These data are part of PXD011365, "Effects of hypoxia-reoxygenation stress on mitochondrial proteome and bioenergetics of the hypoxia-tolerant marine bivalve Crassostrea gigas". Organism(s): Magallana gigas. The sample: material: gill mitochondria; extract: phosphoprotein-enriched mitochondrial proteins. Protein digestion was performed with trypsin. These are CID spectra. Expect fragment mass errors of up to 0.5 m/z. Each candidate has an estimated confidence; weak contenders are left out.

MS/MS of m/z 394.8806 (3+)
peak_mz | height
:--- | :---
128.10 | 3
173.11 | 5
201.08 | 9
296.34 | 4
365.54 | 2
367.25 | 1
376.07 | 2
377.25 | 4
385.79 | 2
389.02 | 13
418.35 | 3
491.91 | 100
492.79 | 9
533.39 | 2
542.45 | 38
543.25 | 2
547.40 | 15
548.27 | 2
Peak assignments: [(296.34, "y4++"), (491.91, "y7++"), (542.45, "y8++"), (201.08, "b2"), (173.11, "a2"), (389.02, "prec-H2O+++")]
Proposed peptides:
- VTFEDLFRR	near certain, 99%
Mods: none
Chemical formula: C54H83N15O15
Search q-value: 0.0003
Species: Magallana gigas